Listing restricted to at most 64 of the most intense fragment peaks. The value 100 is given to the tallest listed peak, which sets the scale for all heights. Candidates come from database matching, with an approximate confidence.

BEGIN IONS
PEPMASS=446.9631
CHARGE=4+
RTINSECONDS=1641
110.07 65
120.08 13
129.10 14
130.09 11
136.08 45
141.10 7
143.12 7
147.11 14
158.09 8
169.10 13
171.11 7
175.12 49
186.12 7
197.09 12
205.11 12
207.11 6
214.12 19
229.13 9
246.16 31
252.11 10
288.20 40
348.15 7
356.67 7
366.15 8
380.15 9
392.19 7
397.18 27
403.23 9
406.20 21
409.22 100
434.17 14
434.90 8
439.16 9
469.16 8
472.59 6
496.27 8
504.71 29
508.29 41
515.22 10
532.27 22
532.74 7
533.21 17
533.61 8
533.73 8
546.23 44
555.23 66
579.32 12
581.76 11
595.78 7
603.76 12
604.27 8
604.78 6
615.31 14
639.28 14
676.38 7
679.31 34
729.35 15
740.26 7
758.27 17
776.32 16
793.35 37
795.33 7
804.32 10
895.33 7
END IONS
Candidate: HNNCMASHLTPAVYAR
Posterior probability: 0.99
Competing matches: none in contention
Molecular formula: C75H117N25O22S2
Error: -0.8 ppm
Backbone bonds with an ion: 12 of 15
Ion assignments: 110.07 is H immonium; 136.08 is Y immonium; 141.10 is PA-CO internal; 143.12 is AV-CO internal; 158.09 is y1-NH3; 169.10 is PA internal; 171.11 is AV internal; 175.12 is y1; 205.11 is y3++; 229.13 is y2-NH3; 246.16 is y2; 252.11 is b2; 366.15 is b3; 392.19 is y3-NH3; 409.22 is y3; 439.16 is b8-H2O++; 469.16 is b4; 504.71 is b9++; 508.29 is y4; 546.23 is b10-H2O++; 555.23 is b10++; 579.32 is y5; 603.76 is b11++; 639.28 is b12++; 676.38 is y6; 740.26 is b7-H2O; 758.27 is b7; 895.33 is b8

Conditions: Species listed for the study: Homo sapiens and Mus musculus. Conditions of this sample: strain: C57BL/6; material: cerebellum; genotype: wild type; extract: whole tissue lysate (8 M urea); method: Orbitrap Exploris 480. Proteins were proteolysed with trypsin. Tandem mass spectra were obtained by HCD.